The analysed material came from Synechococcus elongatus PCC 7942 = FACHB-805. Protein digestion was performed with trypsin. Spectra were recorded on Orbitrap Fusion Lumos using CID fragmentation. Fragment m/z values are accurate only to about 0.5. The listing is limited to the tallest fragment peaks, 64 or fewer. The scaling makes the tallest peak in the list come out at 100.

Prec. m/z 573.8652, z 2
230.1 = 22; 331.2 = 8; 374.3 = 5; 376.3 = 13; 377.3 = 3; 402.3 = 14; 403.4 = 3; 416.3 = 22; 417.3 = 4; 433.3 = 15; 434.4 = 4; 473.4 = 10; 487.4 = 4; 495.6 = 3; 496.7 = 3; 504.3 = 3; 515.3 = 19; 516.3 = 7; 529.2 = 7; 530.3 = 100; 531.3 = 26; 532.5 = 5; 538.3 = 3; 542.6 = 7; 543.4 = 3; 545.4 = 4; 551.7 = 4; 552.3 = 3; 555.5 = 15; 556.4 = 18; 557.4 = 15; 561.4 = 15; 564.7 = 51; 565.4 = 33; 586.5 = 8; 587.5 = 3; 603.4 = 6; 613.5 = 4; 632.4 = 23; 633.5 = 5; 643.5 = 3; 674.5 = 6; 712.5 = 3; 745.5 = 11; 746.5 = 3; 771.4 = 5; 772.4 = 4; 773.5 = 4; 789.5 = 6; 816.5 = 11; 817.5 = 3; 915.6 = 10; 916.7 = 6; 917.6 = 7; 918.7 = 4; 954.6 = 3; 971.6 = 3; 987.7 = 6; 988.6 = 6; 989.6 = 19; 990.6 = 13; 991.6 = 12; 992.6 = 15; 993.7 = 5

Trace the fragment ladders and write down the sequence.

A precursor at m/z 573.8652 with charge 2+ means a neutral mass of 1145.716 Da.

y-ion ladder, read starting at the C-terminus, from H2O plus a proton (19.018):
y1 376.3: +357.3 = K(+229.16)
y2 504.3: +128.0 = Q
y3 561.4: +57.1 = G
y4 632.4: +71.0 = A
y5 745.5: +113.1 = L/I
y6 816.5: +71.0 = A
From the last y ion to the whole peptide (MH+): 330.2 = T with the terminal +229.16

From a start of one proton (1.007), the b ions read from the N-terminal end:
b1 331.2: +330.2 = T with the terminal +229.16
b2 402.3: +71.1 = A
b3 515.3: +113.0 = L/I
b4 586.5: +71.2 = A
b5 643.5: +57.0 = G
b6 771.4: +127.9 = Q
Last b ion to whole peptide (MH+, less water): 357.3 = K(+229.16)

For the matched peptide, [+229.1629]-TAIAGQK[+229.1629], the calculated mass is 1145.717 Da. The steps do not tell L from I, so the letters chosen there are not shown by the ladders.

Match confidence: 99%
Explained peaks:
| m/z | ion |
|---|---|
| 564.7 | prec-18^2 |
| 632.4 | y4 |
| 515.3 | b3 |
| 561.4 | y3 |
| 402.3 | b2 |
| 376.3 | y1 |
| 816.5 | y6 |
| 745.5 | y5 |
| 331.2 | b1 |
| 586.5 | b4 |
| 516.3 | b3 13C |
| 374.3 | a2 |
| 633.5 | y4 13C |
| 771.4 | b6 |
| 377.3 | y1 13C |
| 817.5 | y6 13C |
| 587.5 | b4 13C |
| 403.4 | b2 13C |
| 643.5 | b5 |
| 746.5 | y5 13C |
| 504.3 | y2 |